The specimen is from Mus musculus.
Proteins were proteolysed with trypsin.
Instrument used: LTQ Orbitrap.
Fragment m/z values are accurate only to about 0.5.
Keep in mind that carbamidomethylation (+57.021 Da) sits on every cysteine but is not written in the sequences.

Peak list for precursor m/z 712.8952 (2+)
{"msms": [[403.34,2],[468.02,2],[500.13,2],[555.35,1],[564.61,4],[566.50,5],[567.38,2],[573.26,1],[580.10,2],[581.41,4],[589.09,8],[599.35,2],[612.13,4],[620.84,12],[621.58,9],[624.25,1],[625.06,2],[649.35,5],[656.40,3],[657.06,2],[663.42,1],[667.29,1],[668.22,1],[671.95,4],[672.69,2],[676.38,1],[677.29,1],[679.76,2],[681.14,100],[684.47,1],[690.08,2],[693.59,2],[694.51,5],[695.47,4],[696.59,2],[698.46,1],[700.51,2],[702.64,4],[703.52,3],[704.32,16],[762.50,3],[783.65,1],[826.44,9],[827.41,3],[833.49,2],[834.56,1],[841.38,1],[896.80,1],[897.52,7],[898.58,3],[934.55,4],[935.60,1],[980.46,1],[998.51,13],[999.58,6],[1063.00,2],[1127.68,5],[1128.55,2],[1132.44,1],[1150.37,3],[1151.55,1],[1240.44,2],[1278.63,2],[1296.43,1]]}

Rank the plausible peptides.
LALETALM(ox)YGAKK
Estimated confidence: firm, 99%

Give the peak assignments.
403.34 = y4+, 566.50 = y5+, 826.44 = y7+, 897.52 = y8+, 998.51 = y9+, 1127.68 = y10+, 564.61 = y10++, 620.84 = y11++, 656.40 = y12++, 599.35 = b6+, 581.41 = b6-H2O+, 694.51 = b7-H2O+, 567.38 = y5+ isotope, 827.41 = y7+ isotope, 898.58 = y8+ isotope, 999.58 = y9+ isotope, 1128.55 = y10+ isotope

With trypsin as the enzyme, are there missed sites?
Yes; the enzyme missed 1, after K12.

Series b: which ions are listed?
b6.